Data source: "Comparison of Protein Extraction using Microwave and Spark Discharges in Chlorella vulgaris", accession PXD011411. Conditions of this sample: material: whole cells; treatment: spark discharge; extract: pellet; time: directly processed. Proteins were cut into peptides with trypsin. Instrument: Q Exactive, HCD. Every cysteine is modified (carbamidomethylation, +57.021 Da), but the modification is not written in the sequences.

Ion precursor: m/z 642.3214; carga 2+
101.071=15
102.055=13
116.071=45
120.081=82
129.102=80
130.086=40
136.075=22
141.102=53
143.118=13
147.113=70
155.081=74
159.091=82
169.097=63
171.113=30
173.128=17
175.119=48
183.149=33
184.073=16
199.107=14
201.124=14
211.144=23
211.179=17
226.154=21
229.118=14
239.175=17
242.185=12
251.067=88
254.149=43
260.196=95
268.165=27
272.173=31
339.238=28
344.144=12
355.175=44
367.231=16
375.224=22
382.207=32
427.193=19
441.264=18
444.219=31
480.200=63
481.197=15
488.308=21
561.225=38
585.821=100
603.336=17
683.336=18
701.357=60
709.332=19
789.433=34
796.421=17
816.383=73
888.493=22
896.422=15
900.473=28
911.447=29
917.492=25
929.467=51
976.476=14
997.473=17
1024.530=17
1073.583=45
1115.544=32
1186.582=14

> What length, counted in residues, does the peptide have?
Residue count: 12.

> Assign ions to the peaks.
175.119 y1, 444.219 y4, 701.357 y7, 816.383 y8, 929.467 y9, 1115.544 y10, 1186.582 y11, 169.097 b2, 355.175 b3, 427.193 y4-NH3, 709.332 b7-H2O, 141.102 a2, 268.165 int LPG, 159.091 immonium W

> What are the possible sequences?
  PAWLDGSLPGDR - very high, 99%

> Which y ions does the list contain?
y1, y4, y7, y8, y9, y10 and y11.

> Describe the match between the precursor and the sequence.
The calculated m/z comes out at 642.3226, for an error of -1.8 ppm.

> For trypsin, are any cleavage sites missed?
There are none.

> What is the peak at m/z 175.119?
m/z 175.119 is labelled y1, which refers to the last residue (R), charge 1+.